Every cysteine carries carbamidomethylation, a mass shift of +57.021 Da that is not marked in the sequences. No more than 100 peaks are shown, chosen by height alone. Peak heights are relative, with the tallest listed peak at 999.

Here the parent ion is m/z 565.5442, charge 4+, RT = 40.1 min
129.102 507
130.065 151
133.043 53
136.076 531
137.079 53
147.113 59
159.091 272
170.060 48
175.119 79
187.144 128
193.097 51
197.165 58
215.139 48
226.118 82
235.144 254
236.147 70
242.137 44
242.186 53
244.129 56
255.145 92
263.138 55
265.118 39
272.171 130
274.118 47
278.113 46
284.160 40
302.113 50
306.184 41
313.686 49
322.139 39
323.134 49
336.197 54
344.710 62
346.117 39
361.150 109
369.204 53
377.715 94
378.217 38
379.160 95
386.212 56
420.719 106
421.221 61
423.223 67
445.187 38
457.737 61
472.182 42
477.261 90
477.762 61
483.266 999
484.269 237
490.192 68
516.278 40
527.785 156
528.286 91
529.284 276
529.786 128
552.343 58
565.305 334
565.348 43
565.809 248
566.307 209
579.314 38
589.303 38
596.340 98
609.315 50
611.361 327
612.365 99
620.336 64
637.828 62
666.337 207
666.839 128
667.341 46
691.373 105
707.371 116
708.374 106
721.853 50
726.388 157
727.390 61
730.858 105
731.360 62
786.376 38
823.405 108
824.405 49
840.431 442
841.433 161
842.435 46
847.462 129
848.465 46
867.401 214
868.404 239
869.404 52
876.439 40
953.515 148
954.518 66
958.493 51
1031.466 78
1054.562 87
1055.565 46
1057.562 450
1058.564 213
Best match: KLKDWQEGGYTINDKPNPR
How sure: confident, 99%
Monoisotopic mass: 2258.1444 Da
Precursor error: +1.5 ppm
Protein's organism: Homo sapiens
Measured neutral mass: 2258.148 Da
Order not shown by the fragments: K1-L2, K3-W5
Matched peaks: 175.119: y(1), 272.171: y(2), 386.212: y(3), 483.266: y(4), 242.137: y(4)++, 611.361: y(5), 306.184: y(5)++, 726.388: y(6), 840.431: y(7), 420.719: y(7)++, 953.515: y(8), 477.261: y(8)++, 1054.562: y(9), 527.785: y(9)++, 609.315: y(10)++, 637.828: y(11)++, 666.337: y(12)++, 730.858: y(13)++, 242.186: b(2), 336.197: b(5)++, 255.145: y(2)-NH3, 823.405: y(7)-NH3, 721.853: y(13)-H2O++, 786.376: y(14)-NH3++, 187.144: internal TI-CO, 215.139: internal TI, 244.129: internal KD, 265.118: internal YT, 274.118: internal DW-CO, 278.113: internal GGY, 302.113: internal DW, 322.139: internal GYT, 379.160: internal GGYT, 136.076: imm Y, 159.091: imm W, 137.079: imm Y 13C, 421.221: y(7)++ 13C, 477.762: y(8)++ 13C, 484.269: y(4) 13C, 528.286: y(9)++ 13C, 612.365: y(5) 13C, 666.839: y(12)++ 13C, 667.341: y(12)++ 13C2, 727.390: y(6) 13C, 731.360: y(13)++ 13C, 824.405: y(7)-NH3 13C, 841.433: y(7) 13C, 842.435: y(7) 13C2, 954.518: y(8) 13C, 1055.565: y(9) 13C

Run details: The sample was obtained from Homo sapiens. Sample conditions: clinical group: histologically normal; time: fetal; material: liver; extract: basic reversed-phase peptide fractionation; method: basic reversed-phase fractionation, LTQ Orbitrap Elite; fraction: 22. Dissociation method: HCD.